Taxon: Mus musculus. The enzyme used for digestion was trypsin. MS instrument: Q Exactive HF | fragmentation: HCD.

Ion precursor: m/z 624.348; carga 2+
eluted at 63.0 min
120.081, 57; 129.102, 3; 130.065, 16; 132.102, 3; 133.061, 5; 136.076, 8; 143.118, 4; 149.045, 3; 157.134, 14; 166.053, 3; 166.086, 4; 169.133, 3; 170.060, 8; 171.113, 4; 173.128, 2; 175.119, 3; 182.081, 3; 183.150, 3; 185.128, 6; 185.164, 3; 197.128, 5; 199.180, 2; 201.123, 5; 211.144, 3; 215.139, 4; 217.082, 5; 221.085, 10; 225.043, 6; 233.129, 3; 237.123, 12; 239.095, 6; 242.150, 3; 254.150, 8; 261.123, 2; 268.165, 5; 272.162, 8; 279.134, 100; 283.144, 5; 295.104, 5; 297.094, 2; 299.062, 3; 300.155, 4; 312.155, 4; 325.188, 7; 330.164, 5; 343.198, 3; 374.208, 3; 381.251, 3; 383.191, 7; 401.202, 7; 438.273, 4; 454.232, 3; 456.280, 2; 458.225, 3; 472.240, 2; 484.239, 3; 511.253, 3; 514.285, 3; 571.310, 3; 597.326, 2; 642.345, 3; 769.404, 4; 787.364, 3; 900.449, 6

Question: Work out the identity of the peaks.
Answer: y2 (279.134); a2 (157.134); imm. Y (136.076); b3 (272.162); b3-H2O (254.150); b4 (401.202); b4-H2O (383.191); b2 (185.128); LSE internal (330.164); LSE-H2O internal (312.155); AGIT internal (343.198); y1 (182.081); b5 (514.285); y3-H2O (374.208); b7 (642.345); IAG internal (242.150); y2-H2O (261.123)

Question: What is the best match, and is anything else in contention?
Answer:
1. ALSEIAGITLPY | 99%

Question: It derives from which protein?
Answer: NADH-ubiquinone oxidoreductase 75 kDa subunit, mitochondrial (Ndufs1, Q91VD9), residues 625 to 636.

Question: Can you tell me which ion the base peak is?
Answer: The annotation at m/z 279.134 is y2, which stands for the last 2 residues (PY), charge 1+.

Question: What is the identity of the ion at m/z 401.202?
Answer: m/z 401.202, ion b4, the first 4 residues (ALSE), charge 1+.

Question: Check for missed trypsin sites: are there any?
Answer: No missed sites.